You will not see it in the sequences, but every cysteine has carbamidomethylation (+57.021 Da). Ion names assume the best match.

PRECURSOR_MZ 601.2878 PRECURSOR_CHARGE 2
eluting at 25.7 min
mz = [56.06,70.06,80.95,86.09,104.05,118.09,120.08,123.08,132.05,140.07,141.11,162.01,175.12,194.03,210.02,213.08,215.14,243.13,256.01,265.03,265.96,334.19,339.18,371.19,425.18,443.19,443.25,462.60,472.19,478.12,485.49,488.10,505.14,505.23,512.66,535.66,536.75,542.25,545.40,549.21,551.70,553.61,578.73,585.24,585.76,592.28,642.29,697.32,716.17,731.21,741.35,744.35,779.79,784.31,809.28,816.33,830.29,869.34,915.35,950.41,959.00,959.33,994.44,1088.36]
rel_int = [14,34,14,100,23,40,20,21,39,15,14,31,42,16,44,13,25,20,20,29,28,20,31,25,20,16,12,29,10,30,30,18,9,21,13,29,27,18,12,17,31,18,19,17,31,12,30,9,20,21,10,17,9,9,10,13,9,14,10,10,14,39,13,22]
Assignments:
* 175.12 = y1 +R
* 505.23 = y5
* 642.29 = y6 +H
* 741.35 = y7 +V
* 371.19 = y7++
* 243.13 = b2 +EL
* 215.14 = a2
* 592.28 = precursor-H2O++
* 86.09 = immonium L/I
* 104.05 = immonium M
Candidate: ELMSVHGDTGR (prob. 95%)
Modifications: none | Chemical formula: C48H80N16O18S | Precursor error: +4.4 ppm | Explained intensity: 22% | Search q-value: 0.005 | Species: Haloferax mediterranei | Precursor neutral mass: 1200.561 Da | Residues whose order the peaks leave open: E1-L2, M3-S4, G7-G10

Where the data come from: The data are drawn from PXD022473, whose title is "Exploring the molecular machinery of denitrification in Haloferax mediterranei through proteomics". The sample derives from Haloferax mediterranei ATCC 33500. The study characterises the membrane proteome of the haloarchaeon Haloferax mediterranei grown anaerobically with nitrate (denitrifying conditions). Membranes were solubilised with Triton X-100 into micelles, which were enriched for denitrification enzymes by two anion-exchange chromatography steps, and the crude extract and eluates were analysed by LC-MS/MS. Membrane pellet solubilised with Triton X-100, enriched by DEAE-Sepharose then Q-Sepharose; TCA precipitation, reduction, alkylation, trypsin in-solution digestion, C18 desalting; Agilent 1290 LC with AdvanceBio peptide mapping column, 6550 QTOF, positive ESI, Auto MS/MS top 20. Sample conditions: strain: R-4 (ATCC 33500); material: membrane fraction (detergent micelles); genotype: wild type; treatment: anaerobic with 50 mM nitrate (denitrifying); time: 6 days anaerobic incubation; medium: 20% salt water with 0.5% yeast extract; extract: Triton X-100 solubilised membrane proteins; method: reversed-phase peptide LC, positive ESI QTOF, Auto MS/MS. Proteins were cut into peptides with trypsin. MS2 fragmentation method: CID.